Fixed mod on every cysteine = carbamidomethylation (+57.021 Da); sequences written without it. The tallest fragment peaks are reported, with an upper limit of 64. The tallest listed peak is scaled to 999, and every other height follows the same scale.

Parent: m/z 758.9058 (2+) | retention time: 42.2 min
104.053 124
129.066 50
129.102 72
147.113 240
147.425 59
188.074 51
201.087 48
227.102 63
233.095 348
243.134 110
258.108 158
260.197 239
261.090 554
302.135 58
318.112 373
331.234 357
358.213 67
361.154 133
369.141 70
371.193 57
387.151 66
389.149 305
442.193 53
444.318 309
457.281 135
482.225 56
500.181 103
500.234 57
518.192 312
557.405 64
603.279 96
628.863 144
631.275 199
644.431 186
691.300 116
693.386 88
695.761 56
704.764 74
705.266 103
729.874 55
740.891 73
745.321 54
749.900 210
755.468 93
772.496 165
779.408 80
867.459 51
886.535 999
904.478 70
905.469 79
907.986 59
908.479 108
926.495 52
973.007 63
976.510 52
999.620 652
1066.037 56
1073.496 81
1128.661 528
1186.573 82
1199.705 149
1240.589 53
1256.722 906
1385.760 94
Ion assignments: y(1) (147.113); y(2) (260.197); y(3) (331.234); y(4) (444.318); y(5) (557.405); y(6) (644.431); y(7) (772.496); y(8) (886.535); y(9) (999.620); y(10) (1128.661); y(11) (1199.705); y(12) (1256.722); y(12)^2 (628.863); y(13) (1385.760); y(13)^2 (693.386); b(2) (261.090); b(3) (318.112); b(4) (389.149); b(5) (518.192); b(6) (631.275); b(7) (745.321); b(10) (1073.496); b(11) (1186.573); y(1)-H2O (129.102); y(7)-NH3 (755.468); b(5)-H2O (500.181); b(12)-NH3 (1240.589); a(2) (233.095); a(4) (361.154); a(6) (603.279); p-H2O^2 (749.900); GA internal (129.066); AE internal (201.087); EI internal (243.134); EGA internal (258.108); GAEI internal (371.193); EGAE internal (387.151); imm. M (104.053)
Assignment: MEGAEINQSLLALK
Probability: 99%
Not ruled out: n/a
PTMs: none; Theoretical neutral mass: 1515.7967 Da; Mass error: +0.2 ppm; Share of listed intensity explained: 83%; Bonds covered: 13 of 13

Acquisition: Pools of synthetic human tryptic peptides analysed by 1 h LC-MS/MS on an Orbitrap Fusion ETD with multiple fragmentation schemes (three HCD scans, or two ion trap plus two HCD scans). The technique used to fragment the peptides was HCD. Sample: chemically synthesised peptides.